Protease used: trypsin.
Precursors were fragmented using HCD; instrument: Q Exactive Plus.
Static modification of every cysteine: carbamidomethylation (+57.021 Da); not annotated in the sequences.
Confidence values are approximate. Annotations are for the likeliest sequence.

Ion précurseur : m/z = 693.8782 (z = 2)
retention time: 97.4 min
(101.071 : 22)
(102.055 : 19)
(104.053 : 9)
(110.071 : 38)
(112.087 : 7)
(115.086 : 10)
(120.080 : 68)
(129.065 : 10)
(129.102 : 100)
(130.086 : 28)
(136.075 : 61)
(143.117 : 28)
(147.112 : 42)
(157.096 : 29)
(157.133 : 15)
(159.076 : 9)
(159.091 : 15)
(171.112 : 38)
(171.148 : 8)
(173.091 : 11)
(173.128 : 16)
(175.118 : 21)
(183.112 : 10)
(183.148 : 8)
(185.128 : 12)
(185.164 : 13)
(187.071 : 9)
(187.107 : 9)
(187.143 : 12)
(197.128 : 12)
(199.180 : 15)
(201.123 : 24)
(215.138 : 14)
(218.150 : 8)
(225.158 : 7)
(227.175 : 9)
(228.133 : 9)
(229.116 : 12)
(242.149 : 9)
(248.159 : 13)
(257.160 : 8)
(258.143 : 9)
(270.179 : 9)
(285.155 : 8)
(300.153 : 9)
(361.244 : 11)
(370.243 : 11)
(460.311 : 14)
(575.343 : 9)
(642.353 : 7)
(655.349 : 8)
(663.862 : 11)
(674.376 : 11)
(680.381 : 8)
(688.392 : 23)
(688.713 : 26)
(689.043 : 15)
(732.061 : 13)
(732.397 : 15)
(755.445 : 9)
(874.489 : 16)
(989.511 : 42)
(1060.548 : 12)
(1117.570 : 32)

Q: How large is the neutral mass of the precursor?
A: Subtract 1.00728 from the m/z and multiply the result by 2: 1385.742 Da.

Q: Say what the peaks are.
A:
| m/z | ion |
|---|---|
| 147.112 | y1 |
| 248.159 | y2 |
| 361.244 | y3 |
| 460.311 | y4 |
| 575.343 | y5 |
| 874.489 | y8 |
| 989.511 | y9 |
| 1060.548 | y10 |
| 1117.570 | y11 |
| 157.096 | b2 |
| 270.179 | b3 |
| 130.086 | y1-NH3 |
| 129.102 | a2 |
| 242.149 | internal-LGA |
| 300.153 | internal-GEL |
| 102.055 | imm. E |

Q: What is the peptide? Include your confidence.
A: {"GVLGADGELDVLTK": 0.99}

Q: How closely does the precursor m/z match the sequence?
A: Error +1.2 ppm vs. calculated m/z 693.8774.

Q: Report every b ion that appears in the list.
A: b2 and b3.

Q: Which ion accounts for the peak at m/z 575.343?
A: The annotation at m/z 575.343 is y5, which stands for the last 5 residues (DVLTK), charge 1+.

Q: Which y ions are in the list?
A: y1, y2, y3, y4, y5, y8, y9, y10 and y11.